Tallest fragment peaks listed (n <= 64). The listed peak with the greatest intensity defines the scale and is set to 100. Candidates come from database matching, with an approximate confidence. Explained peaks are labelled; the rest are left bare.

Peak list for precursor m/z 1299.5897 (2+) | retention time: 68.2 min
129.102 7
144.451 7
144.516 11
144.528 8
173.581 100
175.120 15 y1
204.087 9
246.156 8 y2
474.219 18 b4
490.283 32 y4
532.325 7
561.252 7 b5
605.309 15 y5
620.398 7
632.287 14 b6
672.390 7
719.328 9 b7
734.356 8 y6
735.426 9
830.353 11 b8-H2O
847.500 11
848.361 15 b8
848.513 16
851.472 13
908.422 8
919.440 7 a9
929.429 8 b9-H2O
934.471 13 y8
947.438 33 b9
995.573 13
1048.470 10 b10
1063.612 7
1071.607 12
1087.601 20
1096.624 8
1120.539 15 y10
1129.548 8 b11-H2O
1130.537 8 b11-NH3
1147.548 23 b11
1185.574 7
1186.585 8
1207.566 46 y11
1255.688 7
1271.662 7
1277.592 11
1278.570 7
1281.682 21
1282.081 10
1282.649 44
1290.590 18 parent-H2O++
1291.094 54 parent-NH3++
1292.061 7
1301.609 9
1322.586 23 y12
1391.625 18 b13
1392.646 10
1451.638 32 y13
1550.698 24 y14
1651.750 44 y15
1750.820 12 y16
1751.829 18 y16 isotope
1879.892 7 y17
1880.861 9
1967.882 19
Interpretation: KTEDSASEVTVEDSGESLEDLMAR
Match probability: 99%
Mods: none | Chemical formula: C104H172N28O47S | Theoretical neutral mass: 2597.1650 Da | Precursor mass error: -0.1 ppm | Explained intensity: 56% | Backbone bonds with an ion: 17 of 23 | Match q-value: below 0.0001 | Source protein: Ubiquitin-like modifier-activating enzyme 5 (Uba5, Q8VE47) | Order not shown by the fragments: K1-D4, G15-E16, S17-L18, L21-M22

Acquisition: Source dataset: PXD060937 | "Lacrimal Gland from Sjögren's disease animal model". The specimen is from Mus musculus. Sample conditions: material: lacrimal gland; strain: NOR/LtJ (NOD-derived); health: Sjögren's disease model (dry eye); time: 38 weeks of age; extract: urea lysate, S-Trap tryptic digest. The protein sample was treated with trypsin for digestion. These are HCD spectra acquired on Orbitrap Fusion ETD.